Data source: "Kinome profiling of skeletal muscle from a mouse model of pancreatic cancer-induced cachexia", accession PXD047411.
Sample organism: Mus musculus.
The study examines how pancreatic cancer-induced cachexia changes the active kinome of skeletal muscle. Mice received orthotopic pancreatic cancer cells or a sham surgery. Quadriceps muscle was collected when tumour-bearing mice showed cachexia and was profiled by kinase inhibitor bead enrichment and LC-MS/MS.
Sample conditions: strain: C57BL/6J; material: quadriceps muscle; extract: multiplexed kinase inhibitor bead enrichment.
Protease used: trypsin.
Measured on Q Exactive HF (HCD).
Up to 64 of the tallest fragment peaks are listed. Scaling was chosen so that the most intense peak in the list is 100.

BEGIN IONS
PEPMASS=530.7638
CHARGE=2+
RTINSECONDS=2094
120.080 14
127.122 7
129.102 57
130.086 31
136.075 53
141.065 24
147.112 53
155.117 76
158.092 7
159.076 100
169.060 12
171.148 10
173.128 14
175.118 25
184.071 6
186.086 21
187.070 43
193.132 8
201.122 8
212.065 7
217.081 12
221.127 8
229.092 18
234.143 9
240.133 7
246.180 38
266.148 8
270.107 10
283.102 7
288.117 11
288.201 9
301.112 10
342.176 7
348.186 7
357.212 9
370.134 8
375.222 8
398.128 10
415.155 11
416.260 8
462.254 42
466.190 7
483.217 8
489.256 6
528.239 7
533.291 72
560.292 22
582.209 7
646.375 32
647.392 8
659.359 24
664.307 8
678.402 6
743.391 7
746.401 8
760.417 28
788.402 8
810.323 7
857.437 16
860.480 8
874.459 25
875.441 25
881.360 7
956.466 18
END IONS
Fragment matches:
159.08  a2
533.29  y5
129.10  y1-H2O
147.11  y1
187.07  b2
462.25  y4
246.18  y2
646.38  y6
130.09  y1-NH3
760.42  y7
874.46  y8
186.09  int AN
229.09  int NN
857.44  y8-NH3
169.06  b2-H2O
217.08  int SE
415.16  b4
288.12  int ASE
270.11  int ASE-H2O
301.11  b3
398.13  b4-NH3
357.21  y3-H2O
375.22  y3
342.18  int NNL
158.09  int AN-CO
743.39  y7-NH3
283.10  b3-H2O
528.24  b5
Rank 1: DANNLASEVK (confidence 99%)
Modifications: none | Chemical formula: C43H73N13O18 | Theoretical neutral mass: 1059.5197 Da | Precursor mass error: -6.2 ppm | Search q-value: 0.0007 | Residues the ladder does not order: D1-A2